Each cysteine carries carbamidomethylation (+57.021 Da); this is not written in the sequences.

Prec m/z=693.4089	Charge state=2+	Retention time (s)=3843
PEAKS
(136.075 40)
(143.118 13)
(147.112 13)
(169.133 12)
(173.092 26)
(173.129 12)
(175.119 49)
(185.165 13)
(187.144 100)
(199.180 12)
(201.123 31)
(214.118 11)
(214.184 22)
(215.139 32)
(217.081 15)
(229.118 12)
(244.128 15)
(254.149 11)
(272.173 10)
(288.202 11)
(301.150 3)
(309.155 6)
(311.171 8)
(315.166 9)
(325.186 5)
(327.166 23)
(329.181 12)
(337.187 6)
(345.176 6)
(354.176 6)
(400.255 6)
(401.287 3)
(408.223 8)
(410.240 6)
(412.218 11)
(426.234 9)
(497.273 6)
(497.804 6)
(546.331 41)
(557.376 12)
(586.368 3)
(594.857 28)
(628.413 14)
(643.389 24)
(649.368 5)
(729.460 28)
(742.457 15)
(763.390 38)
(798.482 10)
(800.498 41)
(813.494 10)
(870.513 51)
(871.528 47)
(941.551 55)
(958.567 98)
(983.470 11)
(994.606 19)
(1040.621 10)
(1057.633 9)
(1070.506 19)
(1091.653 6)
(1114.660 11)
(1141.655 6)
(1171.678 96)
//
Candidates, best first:
1. TIGGVSAATAGVILR [99%]
PTMs: none
Monoisotopic mass: 1384.8038 Da
Explained intensity: 50%
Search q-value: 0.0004
Precursor neutral mass: 1384.803 Da
Order not shown by the fragments: T1-I2, G11-V12
Assigned peaks: y1 175.12; y2 288.20; y3 401.29; y5 557.38; y6 628.41; y7 729.46; y8 800.50; y9 871.53; y10 958.57; y11 1057.63; y12 1114.66; y13 1171.68; b2 215.14; b4 329.18; b3-H2O 254.15; b4-H2O 311.17; b5-H2O 410.24; b6-H2O 497.27; a2 187.14; internal AT 173.09; internal GGV 214.12; internal GVS 244.13; internal GGVS 301.15; internal GVSA 315.17

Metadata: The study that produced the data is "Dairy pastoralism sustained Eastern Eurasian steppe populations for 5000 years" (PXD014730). Sample details: organism: Homo sapiens (ancient); material: dental calculus; extract: demineralized, SP3 protein extraction. The peptides come from proteins digested with trypsin. The data come from Q Exactive.